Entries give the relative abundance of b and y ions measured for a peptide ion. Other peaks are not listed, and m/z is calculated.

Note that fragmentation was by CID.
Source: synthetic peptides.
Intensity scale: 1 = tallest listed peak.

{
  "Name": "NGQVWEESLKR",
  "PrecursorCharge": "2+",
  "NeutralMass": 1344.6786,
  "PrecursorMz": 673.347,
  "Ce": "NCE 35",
  "peaks": [[300.130,0.29,"b3"],[303.214,0.03,"y2"],[381.211,0.02,"y6++"],[399.199,0.16,"b4"],[416.298,0.04,"y3"],[474.251,0.05,"y7++"],[503.330,0.14,"y4"],[523.785,0.04,"y8++"],[585.278,0.04,"b5"],[586.291,0.02,"b10++"],[587.814,0.12,"y9++"],[616.325,0.22,"y10++"],[632.373,0.21,"y5"],[714.321,0.04,"b6"],[761.415,0.33,"y6"],[843.363,0.03,"b7"],[930.395,0.03,"b8"],[947.495,1.00,"y7"],[1043.479,0.02,"b9"],[1046.563,0.42,"y8"],[1171.574,0.02,"b10"],[1174.621,0.02,"y9"]]
}

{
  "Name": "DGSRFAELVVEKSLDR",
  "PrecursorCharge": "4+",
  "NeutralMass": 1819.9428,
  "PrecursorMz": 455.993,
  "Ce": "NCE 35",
  "peaks": [[145.577,0.01,"y2++"],[173.056,0.05,"b2"],[175.119,0.11,"y1"],[282.132,0.04,"b5++"],[282.828,0.05,"y7+++"],[290.146,0.02,"y2"],[309.682,0.07,"y5++"],[315.850,0.23,"y8+++"],[317.651,0.12,"b6++"],[353.545,0.31,"y9+++"],[374.203,0.14,"y6++"],[382.172,0.20,"b7++"],[396.559,0.06,"y10+++"],[403.230,0.05,"y3"],[416.189,0.09,"b4"],[420.238,0.11,"y11+++"],[423.738,0.96,"y7++"],[438.714,0.54,"b8++"],[444.570,0.05,"b12+++"],[469.261,0.11,"y12+++"],[473.272,0.84,"y8++"],[473.581,0.59,"b13+++"],[488.248,0.14,"b9++"],[490.262,0.12,"y4"],[511.275,0.06,"b14+++"],[521.295,0.14,"y13+++"],[529.814,0.90,"y9++"],[549.618,0.11,"b15+++"],[550.305,1.00,"y14+++"],[563.257,0.12,"b5"],[569.313,0.44,"y15+++"],[594.335,0.43,"y10++"],[602.304,0.02,"b11++"],[618.357,0.06,"y5"],[629.854,0.16,"y11++"],[634.294,0.09,"b6"],[703.388,0.04,"y12++"],[709.867,0.02,"b13++"],[747.400,0.02,"y6"],[763.337,0.12,"b7"],[876.421,0.09,"b8"]]
}

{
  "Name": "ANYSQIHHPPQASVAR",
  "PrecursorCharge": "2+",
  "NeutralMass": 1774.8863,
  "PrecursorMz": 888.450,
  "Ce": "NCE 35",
  "peaks": [[503.294,0.01,"y5"],[677.325,0.02,"b6"],[714.379,0.03,"y13++"],[728.405,0.05,"y7"],[795.910,0.02,"y14++"],[814.384,0.18,"b7"],[825.458,1.00,"y8"],[951.443,0.53,"b8"],[962.517,0.23,"y9"],[1048.496,0.02,"b9"],[1099.576,0.12,"y10"],[1212.660,0.02,"y11"],[1601.782,0.02,"b15"]]
}

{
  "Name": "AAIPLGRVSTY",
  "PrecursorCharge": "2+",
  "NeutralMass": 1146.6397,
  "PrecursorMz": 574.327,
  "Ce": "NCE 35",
  "peaks": [[182.081,0.02,"y1"],[256.166,0.07,"b3"],[283.129,0.02,"y2"],[389.750,0.02,"b8++"],[433.266,0.01,"b9++"],[446.748,1.00,"y8++"],[466.302,0.03,"b5"],[469.229,0.03,"y4"],[483.790,0.11,"b10++"],[503.290,0.17,"y9++"],[523.324,0.01,"b6"],[538.809,0.01,"y10++"],[679.425,0.02,"b7"],[682.352,0.04,"y6"],[778.493,0.02,"b8"],[795.436,0.01,"y7"],[865.525,0.05,"b9"],[892.489,0.46,"y8"],[966.573,0.06,"b10"]]
}

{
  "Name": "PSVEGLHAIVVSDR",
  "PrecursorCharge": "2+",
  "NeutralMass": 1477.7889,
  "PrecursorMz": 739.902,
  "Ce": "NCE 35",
  "peaks": [[284.160,0.03,"b3"],[290.146,0.02,"y2"],[377.178,0.12,"y3"],[413.203,0.09,"b4"],[448.751,0.07,"y8++"],[452.748,0.02,"b9++"],[470.225,0.03,"b5"],[476.246,0.31,"y4"],[502.282,0.01,"b10++"],[505.293,0.02,"y9++"],[533.804,0.09,"y10++"],[575.315,0.31,"y5"],[583.309,0.08,"b6"],[595.332,0.01,"b12++"],[598.325,0.12,"y11++"],[647.859,0.36,"y12++"],[652.846,0.02,"b13++"],[688.399,0.37,"y6"],[691.375,0.23,"y13++"],[720.367,0.23,"b7"],[759.436,0.58,"y7"],[791.405,0.21,"b8"],[896.495,1.00,"y8"],[904.489,0.26,"b9"],[1003.557,0.25,"b10"],[1009.579,0.14,"y9"],[1066.600,0.52,"y10"],[1102.625,0.14,"b11"],[1189.658,0.03,"b12"],[1195.643,0.20,"y11"],[1294.711,0.03,"y12"],[1304.684,0.18,"b13"]]
}